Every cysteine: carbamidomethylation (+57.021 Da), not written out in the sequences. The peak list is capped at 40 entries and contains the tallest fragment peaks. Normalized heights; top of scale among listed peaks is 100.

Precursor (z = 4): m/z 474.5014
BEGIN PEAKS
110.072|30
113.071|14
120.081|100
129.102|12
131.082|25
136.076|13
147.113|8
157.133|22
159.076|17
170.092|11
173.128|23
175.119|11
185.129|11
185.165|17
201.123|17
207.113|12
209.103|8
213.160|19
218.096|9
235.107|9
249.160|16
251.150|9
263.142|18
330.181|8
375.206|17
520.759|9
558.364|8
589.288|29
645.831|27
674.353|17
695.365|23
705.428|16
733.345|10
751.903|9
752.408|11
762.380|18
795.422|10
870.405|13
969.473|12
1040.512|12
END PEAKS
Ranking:
- GTFSLVIHAVHEEDRGK: 0.99
Formula: C83H131N25O26
Monoisotopic mass: 1893.9697 Da
Mass error: +3.6 ppm
Backbone bonds with an ion: 11 of 16
Protein: Myosin light chain kinase, smooth muscle (MYLK, Q15746)
Neutral mass: 1893.976 Da
Order taken from the database: G1-T2, E12-G16
Marked peaks:
BEGIN PEAKS
110.072|30 = imm. H
113.071|14 = n/a
120.081|100 = imm. F
129.102|12 = y1-H2O
131.082|25 = a2
136.076|13 = n/a
147.113|8 = y1
157.133|22 = n/a
159.076|17 = b2
170.092|11 = n/a
173.128|23 = int SL-CO
175.119|11 = n/a
185.129|11 = n/a
185.165|17 = int LV-CO
201.123|17 = int SL
207.113|12 = int FS-CO
209.103|8 = int HA
213.160|19 = int LV
218.096|9 = n/a
235.107|9 = int FS
249.160|16 = n/a
251.150|9 = int IH
263.142|18 = n/a
330.181|8 = n/a
375.206|17 = n/a
520.759|9 = y9^2+
558.364|8 = n/a
589.288|29 = y10^2+
645.831|27 = y11^2+
674.353|17 = n/a
695.365|23 = y12^2+
705.428|16 = n/a
733.345|10 = y6
751.903|9 = y13^2+
752.408|11 = y13^2+ iso1
762.380|18 = n/a
795.422|10 = y14^2+
870.405|13 = y7
969.473|12 = y8
1040.512|12 = y9
END PEAKS

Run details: Source organism: Homo sapiens. Conditions of this sample: material: cell line; strain: KURAMOCHI. The digest was prepared with trypsin. Tandem mass spectra were obtained by HCD.